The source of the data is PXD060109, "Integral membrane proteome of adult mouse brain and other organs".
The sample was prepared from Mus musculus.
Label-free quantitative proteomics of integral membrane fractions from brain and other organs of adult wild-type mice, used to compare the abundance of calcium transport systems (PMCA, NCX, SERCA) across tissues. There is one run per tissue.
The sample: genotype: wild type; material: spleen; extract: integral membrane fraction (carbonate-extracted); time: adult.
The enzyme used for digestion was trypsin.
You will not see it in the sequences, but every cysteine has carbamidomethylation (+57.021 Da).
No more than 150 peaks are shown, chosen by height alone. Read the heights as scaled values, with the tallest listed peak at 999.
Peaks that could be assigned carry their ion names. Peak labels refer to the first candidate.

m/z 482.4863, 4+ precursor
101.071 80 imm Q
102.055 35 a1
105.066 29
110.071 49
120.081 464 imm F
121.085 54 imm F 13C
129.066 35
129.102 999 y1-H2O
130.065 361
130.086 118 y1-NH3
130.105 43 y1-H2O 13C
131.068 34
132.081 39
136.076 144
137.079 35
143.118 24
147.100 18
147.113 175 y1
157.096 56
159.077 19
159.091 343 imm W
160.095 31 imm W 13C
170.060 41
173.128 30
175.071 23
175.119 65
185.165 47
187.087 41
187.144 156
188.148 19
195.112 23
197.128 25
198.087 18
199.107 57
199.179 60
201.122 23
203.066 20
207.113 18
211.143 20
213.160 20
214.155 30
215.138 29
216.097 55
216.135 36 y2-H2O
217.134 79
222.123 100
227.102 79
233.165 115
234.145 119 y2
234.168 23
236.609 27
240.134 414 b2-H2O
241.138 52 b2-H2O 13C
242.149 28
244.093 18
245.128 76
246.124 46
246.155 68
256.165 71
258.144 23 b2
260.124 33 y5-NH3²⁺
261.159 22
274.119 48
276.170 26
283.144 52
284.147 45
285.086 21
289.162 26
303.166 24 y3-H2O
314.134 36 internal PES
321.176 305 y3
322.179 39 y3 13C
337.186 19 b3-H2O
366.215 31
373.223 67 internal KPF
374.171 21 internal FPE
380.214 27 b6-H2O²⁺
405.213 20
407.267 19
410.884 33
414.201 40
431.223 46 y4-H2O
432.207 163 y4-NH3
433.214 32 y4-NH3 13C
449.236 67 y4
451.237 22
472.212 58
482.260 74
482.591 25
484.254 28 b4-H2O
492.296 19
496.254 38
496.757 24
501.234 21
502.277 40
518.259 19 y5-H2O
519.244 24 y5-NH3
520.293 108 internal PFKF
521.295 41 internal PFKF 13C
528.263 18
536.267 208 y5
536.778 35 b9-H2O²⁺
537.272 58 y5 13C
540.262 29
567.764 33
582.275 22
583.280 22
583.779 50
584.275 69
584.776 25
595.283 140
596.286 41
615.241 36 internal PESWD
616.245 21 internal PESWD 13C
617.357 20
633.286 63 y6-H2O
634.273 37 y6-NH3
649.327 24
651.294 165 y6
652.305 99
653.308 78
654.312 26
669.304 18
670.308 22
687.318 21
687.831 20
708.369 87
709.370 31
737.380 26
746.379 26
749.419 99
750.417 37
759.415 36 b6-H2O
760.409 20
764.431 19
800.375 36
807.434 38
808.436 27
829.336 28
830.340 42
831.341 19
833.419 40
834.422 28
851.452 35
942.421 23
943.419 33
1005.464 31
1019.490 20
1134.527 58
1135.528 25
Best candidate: EKPFKFPESWDSQSSK
Confidence in the match: 90%
Mods: none
Calculated monoisotopic mass: 1925.9159 Da
Error: +0.1 ppm
Cleavages seen: 7 of 15
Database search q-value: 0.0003
Order not fixed by the main ion series: E1-K2, P3-W10
Probably co-isolated: FLQLLCENHNR, 3+, precursor 481.91. Ions: 175.119 is y1; 261.159 is b2; 289.162 is y2; 540.262 is y4; 669.304 is y5; 829.336 is y6; 942.421 is y7